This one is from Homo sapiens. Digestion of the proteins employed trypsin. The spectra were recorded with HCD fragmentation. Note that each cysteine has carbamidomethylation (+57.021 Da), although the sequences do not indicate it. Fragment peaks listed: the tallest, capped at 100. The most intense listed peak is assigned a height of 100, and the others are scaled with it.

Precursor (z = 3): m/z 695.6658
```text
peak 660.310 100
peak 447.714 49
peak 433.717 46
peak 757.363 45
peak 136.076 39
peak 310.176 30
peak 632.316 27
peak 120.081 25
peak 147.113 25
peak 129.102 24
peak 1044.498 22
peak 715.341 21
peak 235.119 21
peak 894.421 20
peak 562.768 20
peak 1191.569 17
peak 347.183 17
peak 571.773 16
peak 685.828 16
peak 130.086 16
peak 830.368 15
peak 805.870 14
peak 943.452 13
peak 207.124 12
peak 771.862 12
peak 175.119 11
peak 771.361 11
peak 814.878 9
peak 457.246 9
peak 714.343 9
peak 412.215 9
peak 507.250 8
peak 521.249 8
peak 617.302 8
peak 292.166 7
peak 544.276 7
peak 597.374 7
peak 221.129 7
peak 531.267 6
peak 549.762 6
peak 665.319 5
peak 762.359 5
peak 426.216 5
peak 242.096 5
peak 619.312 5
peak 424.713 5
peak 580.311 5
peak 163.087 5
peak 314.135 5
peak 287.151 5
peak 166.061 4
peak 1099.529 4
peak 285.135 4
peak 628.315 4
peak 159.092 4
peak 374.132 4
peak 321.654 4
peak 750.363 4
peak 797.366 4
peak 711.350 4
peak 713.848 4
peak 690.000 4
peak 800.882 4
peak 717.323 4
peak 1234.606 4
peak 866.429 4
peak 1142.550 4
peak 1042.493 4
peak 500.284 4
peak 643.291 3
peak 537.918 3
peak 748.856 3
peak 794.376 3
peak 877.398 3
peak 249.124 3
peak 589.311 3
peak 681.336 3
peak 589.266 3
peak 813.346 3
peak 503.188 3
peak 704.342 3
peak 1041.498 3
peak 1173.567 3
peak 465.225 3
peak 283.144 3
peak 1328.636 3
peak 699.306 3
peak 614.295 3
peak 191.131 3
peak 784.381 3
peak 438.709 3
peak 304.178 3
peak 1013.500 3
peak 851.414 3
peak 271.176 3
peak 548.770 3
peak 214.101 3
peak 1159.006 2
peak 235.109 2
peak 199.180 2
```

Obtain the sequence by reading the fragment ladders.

The precursor has m/z 695.6658 and charge 3+, which gives a neutral mass of 2083.976 Da.

Here is the y series, read from the C-terminus and starting from water plus a proton (19.018):
y1 147.113: +128.095 = K
y2 310.176: +163.063 = Y
y3 457.246: +147.070 = F
y4 544.276: +87.030 = S
y6 715.341: +171.065 = possibly G + N (order not shown)
y7 830.368: +115.027 = D
y8 943.452: +113.084 = L/I
y9 1044.498: +101.046 = T
y10 1191.569: +147.071 = F
y11 1328.636: +137.067 = H
What remains between the final y ion and the whole peptide (MH+)? 756.35 = a gap (residues unknown)

b-ion ladder, read starting at the N-terminus, from a single proton (1.007):
b 347.183: +346.176 = a gap (residues unknown)
b 531.267: +184.084 = possibly P + S (order not shown)
b 660.310: +129.043 = E
b 757.363: +97.053 = P
b 894.421: +137.058 = H
b 1041.498: +147.077 = F

Putting the steps together: (346.176 Da)(184.084 Da)EPHFTLD(171.065 Da)SFYK. This is not a full sequence. L = Leu or Ile.

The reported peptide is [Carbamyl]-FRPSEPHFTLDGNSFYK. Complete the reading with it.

The gap of 346.176 is [Carbamyl]-FR, calculated 346.175.
The gap of 184.084 is PS, calculated 184.085.
The gap of 171.065 is GN, calculated 171.064.
Peptide mass: 2083.975 Da (calculated).

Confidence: 0.99
Assigned peaks: {"147.113": "y1", "310.176": "y2", "457.246": "y3", "544.276": "y4", "715.341": "y6", "830.368": "y7", "943.452": "y8", "1044.498": "y9", "1191.569": "y10", "1328.636": "y11", "347.183": "b2", "531.267": "b4", "660.310": "b5", "757.363": "b6", "894.421": "b7", "447.714": "b7++", "1041.498": "b8", "521.249": "b8++", "571.773": "b9++", "628.315": "b10++", "685.828": "b11++", "714.343": "b12++", "771.361": "b13++", "814.878": "b14++", "129.102": "y1-H2O", "130.086": "y1-NH3", "292.166": "y2-H2O", "813.346": "y7-NH3", "1173.567": "y10-H2O", "704.342": "y12-H2O++", "321.654": "b5-H2O++", "877.398": "b7-NH3", "438.709": "b7-H2O++", "562.768": "b9-H2O++", "619.312": "b10-H2O++", "762.359": "b13-H2O++", "805.870": "b14-H2O++", "163.087": "a1", "632.316": "a5", "866.429": "a7", "1013.500": "a8", "207.124": "PH-CO internal", "221.129": "FT-CO internal", "235.109": "SF internal", "235.119": "PH internal", "249.124": "FT internal", "285.135": "HF internal", "314.135": "PSE internal", "374.132": "DGNS internal", "711.350": "PHFTLD internal", "120.081": "immonium F", "136.076": "immonium Y", "771.862": "b13++ 13C", "1042.493": "b8 13C"}